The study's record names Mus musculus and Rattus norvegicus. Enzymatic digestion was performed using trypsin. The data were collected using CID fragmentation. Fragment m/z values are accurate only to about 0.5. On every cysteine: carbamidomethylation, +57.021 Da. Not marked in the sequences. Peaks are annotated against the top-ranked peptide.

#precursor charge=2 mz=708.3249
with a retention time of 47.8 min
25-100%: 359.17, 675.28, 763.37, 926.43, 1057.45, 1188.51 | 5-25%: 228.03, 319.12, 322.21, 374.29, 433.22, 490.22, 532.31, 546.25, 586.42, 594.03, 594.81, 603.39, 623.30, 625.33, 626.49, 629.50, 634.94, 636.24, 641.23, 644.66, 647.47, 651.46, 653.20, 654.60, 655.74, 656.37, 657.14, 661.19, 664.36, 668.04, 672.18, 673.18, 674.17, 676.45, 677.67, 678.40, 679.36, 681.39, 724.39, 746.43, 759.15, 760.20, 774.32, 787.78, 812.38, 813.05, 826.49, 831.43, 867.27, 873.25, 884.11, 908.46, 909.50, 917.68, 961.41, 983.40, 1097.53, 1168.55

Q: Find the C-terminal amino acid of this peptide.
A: Lysine, written K.

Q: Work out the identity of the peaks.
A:
319.12: y3 +ATK
433.22: y4 +N
532.31: y5 +V
763.37: y7 +AC
926.43: y8 +Y
1057.45: y9 +M
1188.51: y10 +M
594.81: y10^2
651.46: y11^2 +I
228.03: b2 +NI
359.17: b3 +M
490.22: b4 +M
653.20: b5 +Y
724.39: b6 +A
983.40: b8 +CV
1097.53: b9 +N
1168.55: b10 +A
675.28: y6-NH3
746.43: y7-NH3
908.46: y8-H2O
636.24: b5-NH3
867.27: b7-NH3
625.33: a5
676.45: y6-NH3 iso1

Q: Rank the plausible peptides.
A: NIMMYACVNATK (confident, 99%)

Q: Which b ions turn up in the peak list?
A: b2, b3, b4, b5, b6, b8, b9 and b10.

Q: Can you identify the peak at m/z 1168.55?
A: The identity of the m/z 1168.55 peak is b10: the first 10 residues (NIMMYACVNA), charge 1+.